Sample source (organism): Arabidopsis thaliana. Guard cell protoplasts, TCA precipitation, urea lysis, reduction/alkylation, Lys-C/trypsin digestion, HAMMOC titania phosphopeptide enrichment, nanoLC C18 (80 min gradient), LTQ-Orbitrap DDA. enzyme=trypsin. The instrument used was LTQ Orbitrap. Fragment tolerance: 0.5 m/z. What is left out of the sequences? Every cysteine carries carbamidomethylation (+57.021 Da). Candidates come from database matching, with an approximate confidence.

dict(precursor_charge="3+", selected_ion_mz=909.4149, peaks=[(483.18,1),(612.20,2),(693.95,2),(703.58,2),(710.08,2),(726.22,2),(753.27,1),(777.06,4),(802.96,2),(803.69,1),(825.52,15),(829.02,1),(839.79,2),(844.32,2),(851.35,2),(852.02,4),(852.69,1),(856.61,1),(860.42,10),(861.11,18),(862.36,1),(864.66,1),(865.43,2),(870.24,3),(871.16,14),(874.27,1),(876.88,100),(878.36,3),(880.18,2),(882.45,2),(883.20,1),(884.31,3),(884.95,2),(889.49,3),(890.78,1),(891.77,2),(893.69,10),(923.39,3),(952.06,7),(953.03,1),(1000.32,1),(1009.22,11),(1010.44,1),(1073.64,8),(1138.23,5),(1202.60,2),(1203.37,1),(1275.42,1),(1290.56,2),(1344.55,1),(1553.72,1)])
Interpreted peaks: b4-H3PO4+ 483.18; b5-H3PO4+ 612.20; y24+++ 839.79; b17-H3PO4++ 870.24; precursor-H3PO4+++ 876.88; y8+ 889.49; y18-H2O++ 893.69; b7+ 923.39; y19++ 952.06; y20++ 1009.22; y21++ 1073.64; y22++ 1138.23; y23++ 1202.60; b15-H3PO4+ 1553.72
Potential peptides:
- [Acetyl]-S[Phospho]IEEENVPTTVDSGAADTTVKSPEK (prob. 0.99)
Mods: acetylation on the N-terminus and phosphorylation on S1
Chemical formula: C110H181N28O50P
Calculated mass: 2725.2219 Da
Error: +0.4 ppm
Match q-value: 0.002